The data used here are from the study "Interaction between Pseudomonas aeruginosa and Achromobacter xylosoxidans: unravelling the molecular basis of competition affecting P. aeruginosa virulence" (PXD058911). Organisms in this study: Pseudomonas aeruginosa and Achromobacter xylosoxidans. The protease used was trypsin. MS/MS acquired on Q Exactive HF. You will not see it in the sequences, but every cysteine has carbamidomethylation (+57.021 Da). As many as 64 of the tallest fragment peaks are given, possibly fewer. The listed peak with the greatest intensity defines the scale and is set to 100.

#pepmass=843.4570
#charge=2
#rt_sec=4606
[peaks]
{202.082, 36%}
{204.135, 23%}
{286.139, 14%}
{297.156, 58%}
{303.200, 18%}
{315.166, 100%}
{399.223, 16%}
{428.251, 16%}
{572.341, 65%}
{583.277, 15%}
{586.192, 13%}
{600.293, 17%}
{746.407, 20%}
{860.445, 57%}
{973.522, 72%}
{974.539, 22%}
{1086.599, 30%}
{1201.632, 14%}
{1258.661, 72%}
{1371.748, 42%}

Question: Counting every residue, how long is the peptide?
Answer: A total of 17 residues.

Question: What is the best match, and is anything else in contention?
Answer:
1. NSILGDIINSSPATVGK [high]

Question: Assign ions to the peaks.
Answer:
202.082 → b2
204.135 → y2
286.139 → int LGD
297.156 → b3-H2O
303.200 → y3
315.166 → b3
399.223 → int ILGD
428.251 → b4
572.341 → y6
583.277 → b6-NH3
600.293 → b6
746.407 → y8
860.445 → y9
973.522 → y10
1086.599 → y11
1201.632 → y12
1258.661 → y13
1371.748 → y14

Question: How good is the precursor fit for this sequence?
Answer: m/z (calc) = 843.4571; error = -0.1 ppm.

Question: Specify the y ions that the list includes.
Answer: y2, y3, y6, y8, y9, y10, y11, y12, y13 and y14.